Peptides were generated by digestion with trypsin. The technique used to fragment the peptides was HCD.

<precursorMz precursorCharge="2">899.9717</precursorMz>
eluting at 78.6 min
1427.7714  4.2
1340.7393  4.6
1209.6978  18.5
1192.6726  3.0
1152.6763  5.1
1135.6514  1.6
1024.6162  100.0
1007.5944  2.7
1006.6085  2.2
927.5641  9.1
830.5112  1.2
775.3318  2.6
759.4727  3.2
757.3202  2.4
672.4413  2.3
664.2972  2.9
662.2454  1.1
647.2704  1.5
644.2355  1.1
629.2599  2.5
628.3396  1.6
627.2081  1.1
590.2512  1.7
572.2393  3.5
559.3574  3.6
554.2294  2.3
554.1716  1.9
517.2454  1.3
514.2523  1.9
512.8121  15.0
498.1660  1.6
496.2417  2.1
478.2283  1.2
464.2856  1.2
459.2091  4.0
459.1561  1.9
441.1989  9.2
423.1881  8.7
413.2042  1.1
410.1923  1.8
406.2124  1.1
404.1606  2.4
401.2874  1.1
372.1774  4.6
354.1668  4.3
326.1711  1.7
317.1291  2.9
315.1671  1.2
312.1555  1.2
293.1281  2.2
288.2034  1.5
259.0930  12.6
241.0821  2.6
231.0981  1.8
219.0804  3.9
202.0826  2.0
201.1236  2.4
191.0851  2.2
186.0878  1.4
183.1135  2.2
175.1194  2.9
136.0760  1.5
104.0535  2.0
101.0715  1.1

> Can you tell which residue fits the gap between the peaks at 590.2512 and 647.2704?
Peak-to-peak difference 57.0192; matches glycine (G), residue mass 57.0215.

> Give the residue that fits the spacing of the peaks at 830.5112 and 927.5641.
They sit 97.0529 apart, and that matches proline (P) (residue mass 97.0528).

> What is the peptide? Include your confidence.
EELSMGQPPASLGTLLR
ID confidence: very strong, 99%

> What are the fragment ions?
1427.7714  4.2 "y14"
1340.7393  4.6 "y13"
1209.6978  18.5 "y12"
1192.6726  3.0 "y12-NH3"
1152.6763  5.1 "y11"
1135.6514  1.6 "y11-NH3"
1024.6162  100.0 "y10"
1007.5944  2.7 "y10-NH3"
1006.6085  2.2 "y10-H2O"
927.5641  9.1 "y9"
830.5112  1.2 "y8"
775.3318  2.6 "b7"
759.4727  3.2 "y7"
757.3202  2.4 "b7-H2O"
672.4413  2.3 "y6"
664.2972  2.9 "unassigned"
662.2454  1.1 "unassigned"
647.2704  1.5 "b6"
644.2355  1.1 "unassigned"
629.2599  2.5 "b6-H2O"
628.3396  1.6 "unassigned"
627.2081  1.1 "unassigned"
590.2512  1.7 "b5"
572.2393  3.5 "b5-H2O"
559.3574  3.6 "y5"
554.2294  2.3 "unassigned"
554.1716  1.9 "unassigned"
517.2454  1.3 "unassigned"
514.2523  1.9 "unassigned"
512.8121  15.0 "y10++"
498.1660  1.6 "unassigned"
496.2417  2.1 "unassigned"
478.2283  1.2 "unassigned"
464.2856  1.2 "y9++"
459.2091  4.0 "b4"
459.1561  1.9 "unassigned"
441.1989  9.2 "b4-H2O"
423.1881  8.7 "unassigned"
413.2042  1.1 "unassigned"
410.1923  1.8 "unassigned"
406.2124  1.1 "unassigned"
404.1606  2.4 "internal SMGQ"
401.2874  1.1 "y3"
372.1774  4.6 "b3"
354.1668  4.3 "b3-H2O"
326.1711  1.7 "unassigned"
317.1291  2.9 "internal MGQ"
315.1671  1.2 "unassigned"
312.1555  1.2 "unassigned"
293.1281  2.2 "unassigned"
288.2034  1.5 "y2"
259.0930  12.6 "b2"
241.0821  2.6 "b2-H2O"
231.0981  1.8 "a2"
219.0804  3.9 "internal SM"
202.0826  2.0 "unassigned"
201.1236  2.4 "internal LS"
191.0851  2.2 "internal SM-CO"
186.0878  1.4 "internal GQ"
183.1135  2.2 "internal LS-H2O"
175.1194  2.9 "y1"
136.0760  1.5 "unassigned"
104.0535  2.0 "M immonium"
101.0715  1.1 "Q immonium"

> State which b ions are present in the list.
b2, b3, b4, b5, b6 and b7.

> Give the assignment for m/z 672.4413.
You are looking at y6 at m/z 672.4413, which corresponds to the last 6 residues (LGTLLR), charge 1+.